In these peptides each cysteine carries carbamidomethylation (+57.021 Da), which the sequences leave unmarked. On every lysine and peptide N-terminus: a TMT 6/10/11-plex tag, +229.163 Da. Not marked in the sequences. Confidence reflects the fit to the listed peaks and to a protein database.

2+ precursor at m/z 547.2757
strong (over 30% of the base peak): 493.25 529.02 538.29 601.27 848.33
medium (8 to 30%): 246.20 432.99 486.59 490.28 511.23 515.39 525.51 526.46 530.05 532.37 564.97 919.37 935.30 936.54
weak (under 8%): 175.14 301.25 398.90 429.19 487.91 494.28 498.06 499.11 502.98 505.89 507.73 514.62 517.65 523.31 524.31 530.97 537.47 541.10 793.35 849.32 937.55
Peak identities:
mz,ion
493.25,y5
538.29,prec-H2O 2+
601.27,b5
919.37,b9
486.59,b4
793.35,y9
494.28,y5 M+1
429.19,b3
175.14,y1
Top hit: AGAGDSSGSR
Estimated confidence: 0.90
Modified residues: only the fixed ones; Elemental formula: C39[13C]4H73N14[15N]O18; Calculated mass: 1092.5363 Da; Error: +0.5 ppm; Intensity explained: 39%; Neutral mass: 1092.537 Da; Residues whose order the peaks leave open: G2-A3, S6-S9

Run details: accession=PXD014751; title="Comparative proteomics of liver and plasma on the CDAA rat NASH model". The origin of the sample is Rattus norvegicus. Recorded for this sample: strain: Han Wistar (RjHan:WI); time: 12 weeks on diet; diet: CDAA and CSAA animals mixed in one TMT plex. Protease: trypsin. The measurements used Orbitrap Fusion Lumos as the mass spectrometer and CID for fragmentation. Fragment m/z values are accurate only to about 0.5.